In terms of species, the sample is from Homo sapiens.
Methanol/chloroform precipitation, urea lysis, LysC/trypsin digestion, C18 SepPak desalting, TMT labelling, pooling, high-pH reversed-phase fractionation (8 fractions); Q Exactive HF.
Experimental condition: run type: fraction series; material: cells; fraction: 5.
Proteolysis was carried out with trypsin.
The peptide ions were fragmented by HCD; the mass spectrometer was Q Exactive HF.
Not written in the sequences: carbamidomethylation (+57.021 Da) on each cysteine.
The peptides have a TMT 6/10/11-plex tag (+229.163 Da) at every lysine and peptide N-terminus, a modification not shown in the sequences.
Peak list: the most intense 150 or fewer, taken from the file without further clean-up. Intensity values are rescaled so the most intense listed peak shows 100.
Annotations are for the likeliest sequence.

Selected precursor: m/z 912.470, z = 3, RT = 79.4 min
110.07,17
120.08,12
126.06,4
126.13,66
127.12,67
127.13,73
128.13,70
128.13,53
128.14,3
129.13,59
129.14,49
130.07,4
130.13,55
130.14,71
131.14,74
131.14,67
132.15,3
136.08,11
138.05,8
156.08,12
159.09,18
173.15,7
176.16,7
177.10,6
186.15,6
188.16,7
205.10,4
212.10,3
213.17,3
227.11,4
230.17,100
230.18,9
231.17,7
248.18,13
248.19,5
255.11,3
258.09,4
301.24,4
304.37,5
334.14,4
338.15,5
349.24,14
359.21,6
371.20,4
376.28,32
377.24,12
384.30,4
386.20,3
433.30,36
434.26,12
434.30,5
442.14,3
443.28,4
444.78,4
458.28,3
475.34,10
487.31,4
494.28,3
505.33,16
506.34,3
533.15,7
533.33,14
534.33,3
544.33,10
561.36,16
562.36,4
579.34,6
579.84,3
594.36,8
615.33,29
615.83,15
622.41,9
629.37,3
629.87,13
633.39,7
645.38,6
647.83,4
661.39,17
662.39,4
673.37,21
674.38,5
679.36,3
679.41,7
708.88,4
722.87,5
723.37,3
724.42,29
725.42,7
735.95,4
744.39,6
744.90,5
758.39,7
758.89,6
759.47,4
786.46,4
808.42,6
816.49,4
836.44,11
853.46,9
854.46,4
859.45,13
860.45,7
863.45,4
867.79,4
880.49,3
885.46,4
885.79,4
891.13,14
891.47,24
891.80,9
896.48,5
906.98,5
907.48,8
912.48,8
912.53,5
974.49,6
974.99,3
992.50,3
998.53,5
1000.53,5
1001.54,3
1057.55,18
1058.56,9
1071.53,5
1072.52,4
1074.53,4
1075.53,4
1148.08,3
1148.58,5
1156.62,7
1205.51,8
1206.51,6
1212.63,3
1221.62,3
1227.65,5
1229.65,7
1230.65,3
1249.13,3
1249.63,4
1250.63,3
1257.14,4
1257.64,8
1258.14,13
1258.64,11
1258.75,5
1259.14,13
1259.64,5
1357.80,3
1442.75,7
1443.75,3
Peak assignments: 376.28 (y1 +K), 433.30 (y2 +G), 561.36 (y3 +Q), 724.42 (y4 +Y), 853.46 (y5 +E), 1000.53 (y6 +F), 1057.55 (y7 +G), 1156.62 (y8 +V), 1227.65 (y9 +A), 1442.75 (y11 +QS), 906.98 (y14^2+ +RVD), 377.24 (b1 +F), 434.26 (b2 +G), 533.33 (b3 +V), 661.39 (b4 +Q), 808.42 (b5 +M(ox)), 544.33 (y3-NH3), 836.44 (y5-NH3), 859.45 (b6-CH4SO), 1229.65 (b9-CH4SO), 349.24 (a1), 505.33 (a3), 633.39 (a4), 891.13 (parent-CH4SO^3+), 334.14 (internal GFE), 371.20 (internal DRV), 386.20 (internal QSAV), 120.08 (immonium F), 136.08 (immonium Y), 230.17 (whole tag), 126.13 (reporter), 127.12 (reporter), 127.13 (reporter), 128.13 (reporter), 128.13 (reporter), 128.14 (reporter), 129.13 (reporter), 129.14 (reporter), 130.13 (reporter), 130.14 (reporter), 131.14 (reporter), 131.14 (reporter), 132.15 (reporter isotope), 231.17 (whole tag isotope), 434.30 (y2 isotope), 506.34 (a3 isotope), 534.33 (b3 isotope), 562.36 (y3 isotope), 662.39 (b4 isotope), 725.42 (y4 isotope), 854.46 (y5 isotope), 860.45 (b6-CH4SO isotope), 891.47 (parent-CH4SO^3+ isotope), 891.80 (parent-CH4SO^3+ 2nd isotope), 907.48 (y14^2+ isotope), 1001.54 (y6 isotope), 1058.56 (y7 isotope), 1230.65 (b9-CH4SO isotope), 1443.75 (y11 isotope)
Putative peptide: FGVQM(ox)DRVDQSAVGFEYQGK
Match probability: 0.99
Formula: C115[13C]8H189N29[15N]2O37S | Protein match: Src substrate cortactin (CTTN, Q14247) | Protein's organism: Homo sapiens | Measured neutral mass: 2734.388 Da | Stretches of unproven order: R7-D9, Q10-S11